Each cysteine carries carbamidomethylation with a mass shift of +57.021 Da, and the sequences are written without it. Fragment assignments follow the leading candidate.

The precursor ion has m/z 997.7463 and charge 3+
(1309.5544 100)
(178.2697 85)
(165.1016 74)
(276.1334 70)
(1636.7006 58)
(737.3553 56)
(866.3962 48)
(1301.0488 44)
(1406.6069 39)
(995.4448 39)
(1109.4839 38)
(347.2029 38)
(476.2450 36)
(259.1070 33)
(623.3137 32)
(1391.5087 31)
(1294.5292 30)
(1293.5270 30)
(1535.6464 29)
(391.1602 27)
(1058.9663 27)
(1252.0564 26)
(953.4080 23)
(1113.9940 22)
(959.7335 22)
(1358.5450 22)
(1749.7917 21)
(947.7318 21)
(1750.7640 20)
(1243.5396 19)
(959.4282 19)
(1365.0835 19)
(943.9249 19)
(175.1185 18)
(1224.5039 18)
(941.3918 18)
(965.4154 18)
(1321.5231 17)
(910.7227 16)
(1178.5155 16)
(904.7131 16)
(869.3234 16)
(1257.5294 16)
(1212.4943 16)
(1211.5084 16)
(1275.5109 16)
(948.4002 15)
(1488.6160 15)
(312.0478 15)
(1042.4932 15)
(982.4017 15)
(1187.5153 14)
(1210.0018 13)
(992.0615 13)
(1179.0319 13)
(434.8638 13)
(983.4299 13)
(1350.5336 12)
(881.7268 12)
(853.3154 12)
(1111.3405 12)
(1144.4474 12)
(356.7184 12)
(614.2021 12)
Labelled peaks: y1 175.1185, y3 347.2029, y4 476.2450, y5 623.3137, y6 737.3553, y7 866.3962, y8 995.4448, y9 1109.4839, y10 1224.5039, y11 1391.5087, b2 276.1334, b3 391.1602, b9 1144.4474, b10 1257.5294, y3-H2O²⁺ 165.1016, y11-H3PO4 1293.5270, y12-H3PO4 1406.6069, y13-H3PO4 1535.6464, y14-H3PO4 1636.7006, y15-H3PO4 1749.7917, y16-H3PO4²⁺ 943.9249, y18-H3PO4²⁺ 1058.9663, y20-H3PO4²⁺ 1187.5153, b2-NH3 259.1070, precursor-NH3³⁺ 992.0615, y11-H3PO4 iso1 1294.5292
Leading candidate: FQDEEQTEHLTELS[Phospho]DNEENFEATR
ID confidence: very strong, 99%
Alternatives: none in contention
Chemical formula: C121H180N33O54P; Calculated mass: 2990.2091 Da; Precursor mass error: +2.7 ppm; Matched intensity: 52%; Observed mass: 2990.217 Da; Residues the ladder does not order: F1-Q2, E4-H9, T11-L13, A22-T23

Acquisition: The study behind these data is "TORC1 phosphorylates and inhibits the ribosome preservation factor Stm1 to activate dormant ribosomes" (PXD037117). Species in the dataset: Saccharomyces cerevisiae and Homo sapiens. Experimental condition: extract: phosphopeptides (Fe(III)-IMAC enrichment). For these measurements the instrument was Orbitrap Fusion Lumos.